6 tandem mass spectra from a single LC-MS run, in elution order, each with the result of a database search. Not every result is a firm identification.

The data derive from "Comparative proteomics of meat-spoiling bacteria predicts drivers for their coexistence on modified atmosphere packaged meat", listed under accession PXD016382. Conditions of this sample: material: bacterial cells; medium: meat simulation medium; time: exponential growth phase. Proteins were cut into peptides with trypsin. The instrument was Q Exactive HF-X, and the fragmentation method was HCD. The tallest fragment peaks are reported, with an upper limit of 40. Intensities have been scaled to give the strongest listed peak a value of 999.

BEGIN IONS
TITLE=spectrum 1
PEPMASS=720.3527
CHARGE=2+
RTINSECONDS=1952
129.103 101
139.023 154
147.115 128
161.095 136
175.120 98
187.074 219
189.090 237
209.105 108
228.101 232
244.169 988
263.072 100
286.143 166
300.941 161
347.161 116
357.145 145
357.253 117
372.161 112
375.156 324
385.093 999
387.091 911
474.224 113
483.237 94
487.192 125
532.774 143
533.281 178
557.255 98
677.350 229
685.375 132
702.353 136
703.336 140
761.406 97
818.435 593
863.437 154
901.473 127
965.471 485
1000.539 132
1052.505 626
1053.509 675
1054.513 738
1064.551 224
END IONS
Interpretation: STGEVM[+15.9949]GSDTTLPK selected as M+1
ID confidence: 0.99
Interpreted peaks: 129.103: y1-H2O, 147.115: y1, 161.095: a2, 189.090: b2, 228.101: b3-H2O, 244.169: y2, 286.143: int GEV, 347.161: a4, 357.145: b4-H2O, 357.253: y3, 375.156: b4, 474.224: b5, 483.237: y9(2+), 532.774: y10(2+), 761.406: y7, 818.435: y8, 901.473: y9-CH4SO, 965.471: y9, 1000.539: y10-CH4SO, 1064.551: y10

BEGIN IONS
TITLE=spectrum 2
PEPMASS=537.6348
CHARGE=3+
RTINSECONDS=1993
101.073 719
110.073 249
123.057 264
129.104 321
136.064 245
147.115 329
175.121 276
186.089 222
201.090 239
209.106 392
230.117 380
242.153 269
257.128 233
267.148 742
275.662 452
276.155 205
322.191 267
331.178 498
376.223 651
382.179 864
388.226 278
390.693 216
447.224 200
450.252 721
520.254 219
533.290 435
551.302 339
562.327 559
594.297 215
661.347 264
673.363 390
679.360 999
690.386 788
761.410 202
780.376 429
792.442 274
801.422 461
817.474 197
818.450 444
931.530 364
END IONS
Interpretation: HALQTQLQQSVTQK selected as M+1
ID confidence: 0.99
Organism: Leuconostoc gasicomitatum
Interpreted peaks: 101.073: imm Q, 110.073: imm H, 129.104: y1-H2O, 147.115: y1, 209.106: b2, 230.117: int QT, 242.153: int LQ, 257.128: int QQ, 267.148: b5-H2O(2+), 276.155: b5(2+), 322.191: b3, 331.178: b6-H2O(2+), 376.223: y3, 450.252: b4, 533.290: b5-H2O, 551.302: b5, 562.327: y5, 661.347: b6-H2O, 673.363: y6-NH3, 679.360: b6, 690.386: y6, 792.442: b7, 801.422: y7-NH3, 818.450: y7, 931.530: y8

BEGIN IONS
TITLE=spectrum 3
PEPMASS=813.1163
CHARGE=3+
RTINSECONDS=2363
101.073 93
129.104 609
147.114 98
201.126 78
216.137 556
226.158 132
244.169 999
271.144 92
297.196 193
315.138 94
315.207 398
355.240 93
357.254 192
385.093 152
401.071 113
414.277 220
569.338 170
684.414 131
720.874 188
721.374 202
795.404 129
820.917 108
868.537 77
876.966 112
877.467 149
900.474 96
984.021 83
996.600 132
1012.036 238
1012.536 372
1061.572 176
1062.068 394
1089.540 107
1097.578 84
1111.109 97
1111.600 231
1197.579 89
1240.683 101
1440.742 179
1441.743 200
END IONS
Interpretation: SKVVGNVIAQPEADKETTPDIPK selected as M+1
ID confidence: 0.99
Organism: Leuconostoc gasicomitatum
Interpreted peaks: 101.073: imm Q, 129.104: y1-H2O, 147.114: y1, 216.137: b2, 226.158: y2-H2O, 244.169: y2, 271.144: int VGN, 297.196: b3-H2O, 315.207: b3, 357.254: y3, 414.277: b4, 569.338: y5, 684.414: b7, 720.874: y13(2+), 721.374: y13(2+) iso1, 868.537: b9, 876.966: y16(2+), 877.467: y16(2+) iso1, 900.474: y8, 996.600: b10, 1012.036: y19(2+), 1012.536: y19(2+) iso1, 1061.572: y20(2+), 1062.068: y20(2+) iso1, 1111.109: y21(2+), 1440.742: y13, 1441.743: y13 iso1

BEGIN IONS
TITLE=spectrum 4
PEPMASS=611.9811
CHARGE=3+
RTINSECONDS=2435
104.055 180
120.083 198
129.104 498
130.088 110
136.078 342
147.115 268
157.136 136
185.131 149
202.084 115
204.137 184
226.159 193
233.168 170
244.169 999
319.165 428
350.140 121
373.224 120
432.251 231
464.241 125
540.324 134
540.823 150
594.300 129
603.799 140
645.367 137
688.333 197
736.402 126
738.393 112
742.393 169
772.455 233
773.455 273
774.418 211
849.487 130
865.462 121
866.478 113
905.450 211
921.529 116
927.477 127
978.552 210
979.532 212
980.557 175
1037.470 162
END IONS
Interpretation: ERINTQNAMENVIN[+0.9840]GK selected as M+2
ID confidence: 0.70
Close rivals: other (prob. 0.30)
Interpreted peaks: 104.055: imm M, 129.104: y1-H2O, 130.088: y1-NH3, 147.115: y1, 204.137: y2, 319.165: y3, 432.251: y4, 464.241: b8(2+), 645.367: y6, 742.393: b6, 905.450: y8, 927.477: b8

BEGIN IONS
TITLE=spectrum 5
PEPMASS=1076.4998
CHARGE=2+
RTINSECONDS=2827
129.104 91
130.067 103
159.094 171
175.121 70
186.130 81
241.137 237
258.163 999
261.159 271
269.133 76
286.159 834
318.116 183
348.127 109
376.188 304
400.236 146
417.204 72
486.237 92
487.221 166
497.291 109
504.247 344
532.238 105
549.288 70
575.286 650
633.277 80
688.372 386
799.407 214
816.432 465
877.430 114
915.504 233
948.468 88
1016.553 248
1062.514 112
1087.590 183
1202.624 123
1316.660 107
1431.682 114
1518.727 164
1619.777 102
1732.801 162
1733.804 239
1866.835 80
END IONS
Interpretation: WVMDTSDNDATVQLAQDNK selected as M+1
ID confidence: 0.99
Interpreted peaks: 129.104: y1-H2O, 159.094: imm W, 258.163: a2, 261.159: y2, 286.159: b2, 348.127: int MDT, 376.188: y3, 417.204: b3, 486.237: y4-H2O, 487.221: y4-NH3, 504.247: y4, 575.286: y5, 633.277: b5, 688.372: y6, 799.407: y7-NH3, 816.432: y7, 915.504: y8, 1016.553: y9, 1087.590: y10, 1202.624: y11, 1316.660: y12, 1431.682: y13, 1518.727: y14, 1619.777: y15

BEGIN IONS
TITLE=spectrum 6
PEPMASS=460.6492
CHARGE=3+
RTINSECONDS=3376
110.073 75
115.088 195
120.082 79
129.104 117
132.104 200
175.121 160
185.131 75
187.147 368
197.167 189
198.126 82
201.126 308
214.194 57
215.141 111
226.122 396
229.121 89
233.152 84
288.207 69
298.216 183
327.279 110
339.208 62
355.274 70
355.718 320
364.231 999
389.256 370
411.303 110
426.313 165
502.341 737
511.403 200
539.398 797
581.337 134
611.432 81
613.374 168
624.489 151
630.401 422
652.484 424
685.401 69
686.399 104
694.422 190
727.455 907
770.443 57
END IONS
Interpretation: KIIALLPQITIR selected as M+1
ID confidence: 0.99
Organism: Leuconostoc gasicomitatum
Interpreted peaks: 175.121: y1, 185.131: int IA, 187.147: int IT-CO, 198.126: int PQ-CO, 214.194: a2, 215.141: int IT, 226.122: int PQ, 288.207: y2, 298.216: int IIA, 327.279: a3, 339.208: int LPQ, 355.274: b3, 355.718: y6-NH3(2+), 364.231: y6(2+), 389.256: y3, 411.303: int IIAL, 426.313: b4, 502.341: y4, 511.403: a5, 539.398: b5, 613.374: y5-NH3, 624.489: a6, 630.401: y5, 652.484: b6, 727.455: y6